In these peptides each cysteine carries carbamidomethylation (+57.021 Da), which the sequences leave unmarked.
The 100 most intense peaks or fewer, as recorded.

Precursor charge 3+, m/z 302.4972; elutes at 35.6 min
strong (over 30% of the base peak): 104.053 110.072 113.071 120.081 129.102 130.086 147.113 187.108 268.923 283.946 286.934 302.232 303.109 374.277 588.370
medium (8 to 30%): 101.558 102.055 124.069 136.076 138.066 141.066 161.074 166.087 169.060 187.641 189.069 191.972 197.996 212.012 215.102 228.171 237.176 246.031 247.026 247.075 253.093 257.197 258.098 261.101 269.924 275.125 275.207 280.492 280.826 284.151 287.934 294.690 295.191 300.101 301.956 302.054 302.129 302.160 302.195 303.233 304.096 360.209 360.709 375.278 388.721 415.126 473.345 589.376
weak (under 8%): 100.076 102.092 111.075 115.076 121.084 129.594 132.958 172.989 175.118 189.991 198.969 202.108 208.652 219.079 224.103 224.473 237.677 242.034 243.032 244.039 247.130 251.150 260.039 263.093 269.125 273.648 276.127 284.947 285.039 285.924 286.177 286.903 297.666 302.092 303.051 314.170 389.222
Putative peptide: EGMDVVKK
Estimated confidence: secure
Other possibilities: none in contention
Modifications: none
Elemental formula: C38H68N10O13S
Monoisotopic mass: 904.4688 Da
Intensity explained: 34%
Backbone bonds with an ion: 7 of 7
Source protein: Peptidyl-prolyl cis-trans isomerase F, mitochondrial (PPIF, P30405)
Position in protein: 176-183
Protein's organism: Homo sapiens
Measured neutral mass: 904.470 Da
Order taken from the database: none
What each peak is: a1 102.055; Imm-M 104.053; y1-H2O 129.102; y2-NH3²⁺ 129.594; y1-NH3 130.086; y1 147.113; b2-H2O 169.060; y3²⁺ 187.641; y4²⁺ 237.176; y4²⁺ isotope 237.677; y2-H2O 257.197; y2 275.207; y5-NH3²⁺ 286.177; y5²⁺ 294.690; y5²⁺ isotope 295.191; b3-H2O 300.101; internal GMD 304.096; internal DVV 314.170; y6²⁺ 360.209; y6²⁺ isotope 360.709; y3 374.277; y3 isotope 375.278; y7²⁺ 388.721; y7²⁺ isotope 389.222; b4-H2O 415.126; y4 473.345; y5 588.370; y5 isotope 589.376

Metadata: Biological source: Homo sapiens. Conditions of this sample: material: colorectal tissue, microdissected cells (FFPE); clinical group: adenoma. The peptides result from digestion with trypsin. Fragmentation | HCD.